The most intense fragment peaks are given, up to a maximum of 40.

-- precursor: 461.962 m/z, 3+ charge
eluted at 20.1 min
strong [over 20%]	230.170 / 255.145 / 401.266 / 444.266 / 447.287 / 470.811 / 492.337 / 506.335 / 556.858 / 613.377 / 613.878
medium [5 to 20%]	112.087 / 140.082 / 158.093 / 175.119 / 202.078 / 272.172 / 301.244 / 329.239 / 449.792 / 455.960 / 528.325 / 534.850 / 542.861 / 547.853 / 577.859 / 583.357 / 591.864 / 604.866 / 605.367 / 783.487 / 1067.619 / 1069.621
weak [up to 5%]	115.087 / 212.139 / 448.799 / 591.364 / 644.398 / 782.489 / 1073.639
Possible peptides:
1) [+229.1629]-VDK[+229.1629]PLTPR - very strong
Modified residues: a TMT 6/10/11-plex tag on the N-terminus and a TMT 6/10/11-plex tag on K3
Chemical formula: C57[13C]8H112N14[15N]2O16
Theoretical neutral mass: 1382.8651 Da
Share of listed intensity explained: 50%
Bond coverage: 7 of 7
Neutral mass: 1382.864 Da
Residues whose order the peaks leave open: none
Peak annotations:
imm R-NH3	112.087
y1-NH3	158.093
y1	175.119
whole tag	230.170
y2-NH3	255.145
y2	272.172
a1	301.244
b1	329.239
b3++	401.266
b2	444.266
b4++	449.792
prec-H2O+++	455.960
y6++	470.811
b5++	506.335
y7++	528.325
b6-H2O++	547.853
b6++	556.858
y5	583.357

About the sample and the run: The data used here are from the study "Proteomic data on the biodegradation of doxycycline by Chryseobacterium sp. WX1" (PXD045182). Species sampled: Chryseobacterium sp. P567. A doxycycline-degrading bacterium, Chryseobacterium sp. WX1, was studied to understand the molecular basis of doxycycline degradation. Cells were grown in triplicate in degradation medium with or without doxycycline (50 mg/L) for 24 h, and proteomes were compared by TMT-labelled quantitative proteomics, with the pooled TMT sample fractionated into 14 runs. Experimental condition: strain: WX1; material: cells; time: 24 h; medium: doxycycline degradation medium. Enzyme used for proteolysis: trypsin. Acquisition details: instrument Orbitrap Exploris 480, fragmentation HCD.